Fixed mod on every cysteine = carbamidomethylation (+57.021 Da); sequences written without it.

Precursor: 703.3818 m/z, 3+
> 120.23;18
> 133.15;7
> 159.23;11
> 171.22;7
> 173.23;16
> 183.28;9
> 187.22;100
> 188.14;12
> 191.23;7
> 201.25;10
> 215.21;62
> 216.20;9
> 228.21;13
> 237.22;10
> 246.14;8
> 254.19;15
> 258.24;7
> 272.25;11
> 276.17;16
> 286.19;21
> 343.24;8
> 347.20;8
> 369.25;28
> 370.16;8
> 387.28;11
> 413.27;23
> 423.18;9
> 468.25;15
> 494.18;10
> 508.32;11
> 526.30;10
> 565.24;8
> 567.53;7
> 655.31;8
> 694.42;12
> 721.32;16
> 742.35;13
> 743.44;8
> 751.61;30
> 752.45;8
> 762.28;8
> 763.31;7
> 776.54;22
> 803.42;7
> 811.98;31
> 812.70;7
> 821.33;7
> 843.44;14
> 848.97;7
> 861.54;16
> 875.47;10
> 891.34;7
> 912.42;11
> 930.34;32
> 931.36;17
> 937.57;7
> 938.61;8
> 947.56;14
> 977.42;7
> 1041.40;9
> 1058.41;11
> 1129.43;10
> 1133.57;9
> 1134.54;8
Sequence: SSAITM[+15.9949]PISAPVSTLKPTYK (prob. 90%)
Mods: oxidation on M6
Elemental formula: C94H158N22O30S
Precursor neutral mass: 2107.124 Da
Ion assignments: 751.61 [y14++], 508.32 [y4], 875.47 [y16++], 1133.57 [y10], 246.14 [b3], 1134.54 [y10 13C], 567.53 [y10++], 937.57 [y8]

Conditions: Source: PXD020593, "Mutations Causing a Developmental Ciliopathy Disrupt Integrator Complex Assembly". Organisms in this study: Drosophila melanogaster and Homo sapiens. Sample conditions: strain: S2. Digestion was done with trypsin. Instrument of acquisition: Orbitrap Fusion. Fragments were measured at unit resolution, so match them within 0.5 m/z.